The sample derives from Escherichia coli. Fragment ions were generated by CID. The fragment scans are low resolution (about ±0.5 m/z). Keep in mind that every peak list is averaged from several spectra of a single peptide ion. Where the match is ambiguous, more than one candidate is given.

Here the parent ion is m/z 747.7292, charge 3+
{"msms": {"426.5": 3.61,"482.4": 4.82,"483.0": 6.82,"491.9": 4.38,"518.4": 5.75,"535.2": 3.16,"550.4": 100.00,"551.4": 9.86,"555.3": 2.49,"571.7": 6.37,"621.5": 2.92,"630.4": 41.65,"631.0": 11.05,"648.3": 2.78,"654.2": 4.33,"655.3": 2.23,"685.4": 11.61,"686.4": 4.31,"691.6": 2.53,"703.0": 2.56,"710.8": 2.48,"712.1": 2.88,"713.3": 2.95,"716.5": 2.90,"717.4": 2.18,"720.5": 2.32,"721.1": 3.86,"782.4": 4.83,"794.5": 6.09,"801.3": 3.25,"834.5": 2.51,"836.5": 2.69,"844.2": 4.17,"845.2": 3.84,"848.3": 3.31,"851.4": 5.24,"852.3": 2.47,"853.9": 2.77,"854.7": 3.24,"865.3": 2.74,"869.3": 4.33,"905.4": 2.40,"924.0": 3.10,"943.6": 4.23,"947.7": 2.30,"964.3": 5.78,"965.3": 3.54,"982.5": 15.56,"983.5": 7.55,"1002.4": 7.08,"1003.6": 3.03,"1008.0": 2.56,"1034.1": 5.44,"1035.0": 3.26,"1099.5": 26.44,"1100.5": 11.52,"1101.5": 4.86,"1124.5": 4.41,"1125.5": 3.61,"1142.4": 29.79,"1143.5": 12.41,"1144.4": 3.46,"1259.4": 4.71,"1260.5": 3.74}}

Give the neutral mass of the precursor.
2240.166 Da; that is (m/z − 1.00728) times 3.

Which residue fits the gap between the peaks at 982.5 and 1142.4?
The gap comes to 159.9. The residue that fits is cysteine (C) with carbamidomethylation, residue mass 160.0.

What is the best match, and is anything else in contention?
QLLAEVQSIC[Carbamidomethyl]PPGVTIM[Oxidation]NVR 99%

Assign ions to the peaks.
y4	535.2
y10²⁺	550.4
b5	555.3
y11²⁺	630.4
y5	648.3
b6	654.2
b6 iso1	655.3
b7	782.4
y14²⁺	794.5
y7	848.3
b8-H2O	851.4
b8	869.3
y8	905.4
b9	982.5
b9 iso1	983.5
y9	1002.4
y9 iso1	1003.6
y10	1099.5
y10 iso1	1100.5
b10	1142.4
b10 iso1	1143.5
y11	1259.4
y11 iso1	1260.5

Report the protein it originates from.
UTP--glucose-1-phosphate uridylyltransferase (galF, P0AAB6), residues 84 to 103.

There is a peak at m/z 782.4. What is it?
m/z 782.4 corresponds to b7, i.e. the first 7 residues (QLLAEVQ), charge 1+.

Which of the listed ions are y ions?
y4, y5, y7, y8, y9, y10, y11 and y14.

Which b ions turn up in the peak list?
b5, b6, b7, b8, b9 and b10.